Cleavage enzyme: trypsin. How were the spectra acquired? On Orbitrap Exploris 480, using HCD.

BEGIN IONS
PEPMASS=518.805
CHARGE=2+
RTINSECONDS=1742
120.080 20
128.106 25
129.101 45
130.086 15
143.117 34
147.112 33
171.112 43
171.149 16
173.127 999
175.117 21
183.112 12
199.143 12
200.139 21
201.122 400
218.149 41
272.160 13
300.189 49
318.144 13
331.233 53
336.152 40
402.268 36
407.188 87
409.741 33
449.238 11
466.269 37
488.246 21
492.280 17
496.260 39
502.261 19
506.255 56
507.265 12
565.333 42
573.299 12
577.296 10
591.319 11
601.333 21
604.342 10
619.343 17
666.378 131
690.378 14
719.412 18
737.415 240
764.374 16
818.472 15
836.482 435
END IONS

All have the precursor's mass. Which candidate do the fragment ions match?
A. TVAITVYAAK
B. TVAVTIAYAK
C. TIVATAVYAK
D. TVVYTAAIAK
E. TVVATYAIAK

E
The number of matched b and y ions is 5 for A, 7 for B, 2 for C, 8 for D and 10 for E.

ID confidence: near certain
What each peak is: 129.101 (y1-H2O), 130.086 (y1-NH3), 143.117 (int(VA-CO)), 147.112 (y1), 171.112 (int(VA)), 171.149 (int(VV-CO)), 173.127 (a2), 183.112 (b2-H2O), 199.143 (int(VV)), 200.139 (y2-H2O), 201.122 (b2), 218.149 (y2), 272.160 (int(VAT)), 300.189 (b3), 318.144 (int(ATY-H2O)), 331.233 (y3), 336.152 (int(ATY)), 402.268 (y4), 407.188 (int(ATYA)), 409.741 (y8-H2O²⁺), 449.238 (int(TYAI)), 565.333 (y5), 666.378 (y6), 737.415 (y7), 818.472 (y8-H2O), 836.482 (y8)